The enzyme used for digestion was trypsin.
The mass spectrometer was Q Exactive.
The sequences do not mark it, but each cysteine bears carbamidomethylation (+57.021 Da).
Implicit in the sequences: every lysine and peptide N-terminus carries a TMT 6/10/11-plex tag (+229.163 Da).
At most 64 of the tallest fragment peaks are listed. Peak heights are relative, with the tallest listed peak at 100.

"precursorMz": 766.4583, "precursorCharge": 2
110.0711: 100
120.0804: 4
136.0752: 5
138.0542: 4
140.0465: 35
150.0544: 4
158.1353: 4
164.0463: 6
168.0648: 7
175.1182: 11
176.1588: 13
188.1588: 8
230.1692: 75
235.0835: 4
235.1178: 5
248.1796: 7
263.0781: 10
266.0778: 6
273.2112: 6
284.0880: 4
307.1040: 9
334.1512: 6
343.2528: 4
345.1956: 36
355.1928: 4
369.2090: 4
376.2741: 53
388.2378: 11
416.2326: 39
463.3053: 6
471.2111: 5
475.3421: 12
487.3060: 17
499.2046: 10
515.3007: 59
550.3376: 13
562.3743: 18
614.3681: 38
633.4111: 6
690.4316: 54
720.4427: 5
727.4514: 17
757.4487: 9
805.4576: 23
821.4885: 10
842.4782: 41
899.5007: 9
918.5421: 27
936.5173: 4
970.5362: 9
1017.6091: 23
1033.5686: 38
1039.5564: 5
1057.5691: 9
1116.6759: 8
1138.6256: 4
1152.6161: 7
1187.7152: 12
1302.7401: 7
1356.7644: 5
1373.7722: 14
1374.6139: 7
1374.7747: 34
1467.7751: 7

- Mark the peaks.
  376.2741 -> y1 +K | 475.3421 -> y2 +V | 562.3743 -> y3 +S | 633.4111 -> y4 +A | 690.4316 -> y5 +G | 805.4576 -> y6 +D | 918.5421 -> y7 +L | 1017.6091 -> y8 +V | 1116.6759 -> y9 +V | 1187.7152 -> y10 +A | 345.1956 -> b1 +D | 416.2326 -> b2 +A | 515.3007 -> b3 +V | 614.3681 -> b4 +V | 727.4514 -> b5 +L | 842.4782 -> b6 +D | 899.5007 -> b7 +G | 970.5362 -> b8 +A | 1057.5691 -> b9 +S | 1039.5564 -> b9-H2O | 1138.6256 -> b10-H2O | 388.2378 -> a2 | 487.3060 -> a3 | 757.4487 -> precursor-H2O++ | 230.1692 -> tag ion

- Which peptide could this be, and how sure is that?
  DAVVLDGASVK, 99%

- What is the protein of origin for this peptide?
  Uncharacterized protein (NEMVEDRAFT_v1g241950, A7S0B2), residues 75 to 85.

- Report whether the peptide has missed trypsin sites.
  None present.

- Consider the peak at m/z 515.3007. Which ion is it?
  The ion at m/z 515.3007 is b3, corresponding to the first 3 residues (DAV), charge 1+.